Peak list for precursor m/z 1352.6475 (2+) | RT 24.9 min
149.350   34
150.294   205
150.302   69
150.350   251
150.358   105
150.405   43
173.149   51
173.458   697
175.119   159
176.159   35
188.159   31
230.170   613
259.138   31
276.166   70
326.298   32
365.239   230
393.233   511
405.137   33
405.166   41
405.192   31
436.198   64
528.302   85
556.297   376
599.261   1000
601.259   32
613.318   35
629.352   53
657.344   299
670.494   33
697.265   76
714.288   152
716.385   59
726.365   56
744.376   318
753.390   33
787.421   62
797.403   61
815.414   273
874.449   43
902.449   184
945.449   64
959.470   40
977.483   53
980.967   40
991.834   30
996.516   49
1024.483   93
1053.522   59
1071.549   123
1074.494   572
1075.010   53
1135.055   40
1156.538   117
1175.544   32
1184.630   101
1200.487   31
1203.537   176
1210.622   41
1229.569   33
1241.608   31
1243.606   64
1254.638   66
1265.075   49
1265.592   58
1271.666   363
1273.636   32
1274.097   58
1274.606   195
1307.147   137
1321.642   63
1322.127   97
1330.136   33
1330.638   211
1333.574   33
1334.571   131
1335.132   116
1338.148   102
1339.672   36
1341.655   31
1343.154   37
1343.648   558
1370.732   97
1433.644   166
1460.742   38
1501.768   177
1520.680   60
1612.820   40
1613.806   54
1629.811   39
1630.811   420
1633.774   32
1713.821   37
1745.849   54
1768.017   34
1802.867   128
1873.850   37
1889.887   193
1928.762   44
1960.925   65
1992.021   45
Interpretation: [TMT6plex]-YYTSASGDEMVSLK[TMT6plex]DYC[Carbamidomethyl]TR (almost certain)
Precursor error: -4.5 ppm
Bonds covered: 18 of 18
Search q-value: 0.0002
From protein: Heat shock protein HSP 90-alpha (HSP90AA1, P07900)
Location: 465-483
Annotated peaks:
175.12 y1
230.17 tag ion
259.14 y2-NH3
276.17 y2
365.24 a1
393.23 b1
436.20 y3
528.30 a2
556.30 b2
599.26 y4
629.35 a3
657.34 b3
697.27 y5-NH3
714.29 y5
716.39 a4
726.37 b4-H2O
744.38 b4
787.42 a5
797.40 b5-H2O
815.41 b5
874.45 a6
902.45 b6
945.45 y14++
959.47 b7
980.97 y15++
1024.48 y16++
1053.52 b15++
1071.55 y6
1074.49 b8
1075.01 y17++
1135.06 b16++
1156.54 y18++
1175.54 a9
1184.63 y7
1203.54 b9
1254.64 y8-NH3
1265.59 b18++
1271.67 y8
1334.57 b10
1343.65 precursor-H2O++
1370.73 y9
1433.64 b11
1501.77 y10
1520.68 b12
1630.81 y11
1633.77 b13
1745.85 y12
1802.87 y13
1889.89 y14
1960.93 y15

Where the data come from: Species of origin: Homo sapiens. The protease here was trypsin. Instrument: Orbitrap Fusion (fragmentation by HCD).